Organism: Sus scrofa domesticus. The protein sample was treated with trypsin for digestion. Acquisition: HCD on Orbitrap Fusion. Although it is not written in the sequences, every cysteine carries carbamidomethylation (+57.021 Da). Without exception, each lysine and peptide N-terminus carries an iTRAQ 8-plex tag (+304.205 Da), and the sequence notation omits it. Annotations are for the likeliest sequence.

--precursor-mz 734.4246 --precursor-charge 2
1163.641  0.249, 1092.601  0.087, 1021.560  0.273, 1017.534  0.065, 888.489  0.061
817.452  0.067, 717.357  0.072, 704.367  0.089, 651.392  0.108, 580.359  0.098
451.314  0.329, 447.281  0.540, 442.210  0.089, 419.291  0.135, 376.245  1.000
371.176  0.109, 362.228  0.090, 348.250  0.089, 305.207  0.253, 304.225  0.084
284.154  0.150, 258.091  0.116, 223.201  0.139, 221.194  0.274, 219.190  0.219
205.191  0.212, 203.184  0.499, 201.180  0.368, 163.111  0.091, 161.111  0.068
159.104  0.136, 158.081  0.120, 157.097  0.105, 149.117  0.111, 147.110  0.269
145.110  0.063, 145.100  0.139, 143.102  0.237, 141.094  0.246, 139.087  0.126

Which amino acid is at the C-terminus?
Lysine (K).

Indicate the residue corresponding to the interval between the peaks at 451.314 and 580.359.
Difference 129.045, in line with glutamate (E) (residue mass 129.043).

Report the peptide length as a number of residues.
8 residues.

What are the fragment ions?
- 451.314: y1
- 580.359: y2
- 651.392: y3
- 1021.560: y6
- 1092.601: y7
- 376.245: b1
- 447.281: b2
- 704.367: b4
- 817.452: b5
- 888.489: b6
- 1017.534: b7
- 348.250: a1
- 419.291: a2
- 371.176: int PCL
- 442.210: int APCL

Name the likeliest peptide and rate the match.
AAPCLAEK
Reliability: 0.99